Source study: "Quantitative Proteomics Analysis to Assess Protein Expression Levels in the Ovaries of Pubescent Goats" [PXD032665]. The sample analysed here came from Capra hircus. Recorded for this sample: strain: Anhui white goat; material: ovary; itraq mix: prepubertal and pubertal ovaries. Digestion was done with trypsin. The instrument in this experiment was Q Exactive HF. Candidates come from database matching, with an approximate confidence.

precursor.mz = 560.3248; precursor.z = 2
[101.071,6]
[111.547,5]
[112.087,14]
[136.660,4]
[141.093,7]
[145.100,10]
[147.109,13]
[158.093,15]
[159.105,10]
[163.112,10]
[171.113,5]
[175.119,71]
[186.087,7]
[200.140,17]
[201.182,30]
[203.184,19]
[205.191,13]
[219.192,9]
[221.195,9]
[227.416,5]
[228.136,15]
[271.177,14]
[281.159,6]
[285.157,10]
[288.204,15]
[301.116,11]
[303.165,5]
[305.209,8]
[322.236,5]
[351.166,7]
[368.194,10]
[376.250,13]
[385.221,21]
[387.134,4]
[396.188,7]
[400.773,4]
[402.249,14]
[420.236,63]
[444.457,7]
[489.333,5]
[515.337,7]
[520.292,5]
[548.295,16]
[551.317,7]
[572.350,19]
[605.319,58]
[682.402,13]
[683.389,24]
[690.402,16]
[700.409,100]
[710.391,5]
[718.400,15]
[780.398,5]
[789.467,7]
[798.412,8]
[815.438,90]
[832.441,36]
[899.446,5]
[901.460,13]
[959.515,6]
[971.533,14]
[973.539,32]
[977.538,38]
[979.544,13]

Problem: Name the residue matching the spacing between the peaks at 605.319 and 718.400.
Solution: For a gap of 113.081, the match is leucine or isoleucine (L/I), with residue mass 113.084.

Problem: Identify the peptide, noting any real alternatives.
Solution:
  [iTRAQ8plex]-DQGINIR (very strong, 99%)

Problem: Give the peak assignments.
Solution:
y1 175.12
y2 288.20
y3 402.25
y4 515.34
y5 572.35
y6 700.41
b1 420.24
b2 548.30
b3 605.32
b4 718.40
b5 832.44
y1-NH3 158.09
y2-NH3 271.18
y3-NH3 385.22
y6-NH3 683.39
precursor-H2O++ 551.32
int GI 171.11
int QG 186.09
int IN-CO 200.14
int IN 228.14
int GIN 285.16
Q immonium 101.07
R-NH3 immonium 112.09

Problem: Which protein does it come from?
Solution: ENTH domain-containing protein (A0A8C2NHY1), residues 126 to 132 (shared; other genes: 5).